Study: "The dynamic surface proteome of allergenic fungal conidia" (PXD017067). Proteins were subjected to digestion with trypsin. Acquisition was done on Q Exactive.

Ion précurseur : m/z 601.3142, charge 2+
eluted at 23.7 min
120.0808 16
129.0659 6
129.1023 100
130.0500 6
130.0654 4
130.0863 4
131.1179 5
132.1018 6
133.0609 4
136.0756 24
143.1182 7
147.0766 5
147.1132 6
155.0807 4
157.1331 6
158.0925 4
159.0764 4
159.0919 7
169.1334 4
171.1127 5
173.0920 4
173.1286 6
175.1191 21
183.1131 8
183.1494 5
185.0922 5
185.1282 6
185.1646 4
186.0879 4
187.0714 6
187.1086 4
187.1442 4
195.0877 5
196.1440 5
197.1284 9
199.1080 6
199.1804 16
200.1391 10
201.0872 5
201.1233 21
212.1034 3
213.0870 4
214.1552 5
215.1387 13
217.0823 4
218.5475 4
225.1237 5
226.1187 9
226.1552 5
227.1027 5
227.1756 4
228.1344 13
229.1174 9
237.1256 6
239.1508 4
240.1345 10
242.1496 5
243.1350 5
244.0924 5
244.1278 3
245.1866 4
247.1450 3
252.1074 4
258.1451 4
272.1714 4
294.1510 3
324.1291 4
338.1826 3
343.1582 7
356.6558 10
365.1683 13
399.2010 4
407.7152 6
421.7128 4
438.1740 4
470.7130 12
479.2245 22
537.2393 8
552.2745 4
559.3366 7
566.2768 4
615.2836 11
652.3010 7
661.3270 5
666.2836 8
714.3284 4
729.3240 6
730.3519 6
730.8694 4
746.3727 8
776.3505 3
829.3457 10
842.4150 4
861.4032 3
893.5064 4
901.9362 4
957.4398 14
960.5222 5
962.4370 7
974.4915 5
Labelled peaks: {"132.10": "y1 +L", "245.19": "y2 +I", "615.28": "b5", "729.32": "b6 +N", "365.17": "b6 2+", "842.42": "b7 +I", "421.71": "b7 2+", "957.44": "b8 +D", "479.22": "b8 2+", "227.18": "y2-H2O", "356.66": "b6-NH3 2+", "470.71": "b8-NH3 2+", "136.08": "imm Y"}
Call: KYEGHNIDIL
Conf.: highly likely
Elemental formula: C54H84N14O17 | Theoretical neutral mass: 1200.6139 Da | Bonds covered: 5 of 9 | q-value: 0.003 | Neutral mass: 1200.614 Da | Termini: one end was not made by the enzyme | Residues whose order the peaks leave open: K1-H5